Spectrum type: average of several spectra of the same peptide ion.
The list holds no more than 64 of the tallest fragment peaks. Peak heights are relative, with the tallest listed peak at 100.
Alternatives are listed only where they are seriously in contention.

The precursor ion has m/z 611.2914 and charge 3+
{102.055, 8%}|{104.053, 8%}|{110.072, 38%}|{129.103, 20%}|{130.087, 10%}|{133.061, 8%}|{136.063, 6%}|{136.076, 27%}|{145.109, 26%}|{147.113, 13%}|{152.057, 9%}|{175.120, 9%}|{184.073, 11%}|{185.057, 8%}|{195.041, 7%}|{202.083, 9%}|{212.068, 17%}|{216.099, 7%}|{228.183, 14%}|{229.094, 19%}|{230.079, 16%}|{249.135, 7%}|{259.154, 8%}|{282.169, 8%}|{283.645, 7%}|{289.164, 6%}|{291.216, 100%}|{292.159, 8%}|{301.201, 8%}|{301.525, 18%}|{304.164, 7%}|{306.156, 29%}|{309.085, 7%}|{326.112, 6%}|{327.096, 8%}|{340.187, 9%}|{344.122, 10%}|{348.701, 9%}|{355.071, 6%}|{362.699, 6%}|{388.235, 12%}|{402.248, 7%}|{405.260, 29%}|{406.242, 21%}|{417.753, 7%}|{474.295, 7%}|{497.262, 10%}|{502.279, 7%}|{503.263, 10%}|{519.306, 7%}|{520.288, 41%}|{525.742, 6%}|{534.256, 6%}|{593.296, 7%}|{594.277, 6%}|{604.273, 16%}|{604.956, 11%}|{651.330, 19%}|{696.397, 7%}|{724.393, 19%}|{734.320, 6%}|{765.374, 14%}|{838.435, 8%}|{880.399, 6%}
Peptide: [iTRAQ4plex]-HTNNINNDNMNDK[iTRAQ4plex] (confidence 0.99)
PTMs: an iTRAQ 4-plex tag on the N-terminus and an iTRAQ 4-plex tag on K13
Formula: C67[13C]6H118N24[15N]2O27S
Bonds covered: 11 of 12
Order not shown by the fragments: T2-N3
Explained peaks: 104.053 (imm. M) | 110.072 (imm. H) | 145.109 (cleaved tag) | 202.083 (internal-ND-28) | 216.099 (internal-TN) | 229.094 (internal-NN) | 230.079 (internal-ND) | 249.135 (b3(2+)) | 282.169 (b1) | 291.216 (y1) | 306.156 (b4(2+)) | 344.122 (internal-NND) | 362.699 (b5(2+)) | 388.235 (y2-18) | 406.242 (y2) | 497.262 (b3) | 502.279 (y3-18) | 503.263 (y3-17) | 520.288 (y3) | 525.742 (b8-17(2+)) | 534.256 (b8(2+)) | 593.296 (b4-18) | 594.277 (b4-17) | 651.330 (y4) | 696.397 (a5) | 724.393 (b5) | 765.374 (y5) | 838.435 (b6) | 880.399 (y6)

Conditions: Organism of origin: Plasmodium falciparum. Ion dissociation was performed by HCD.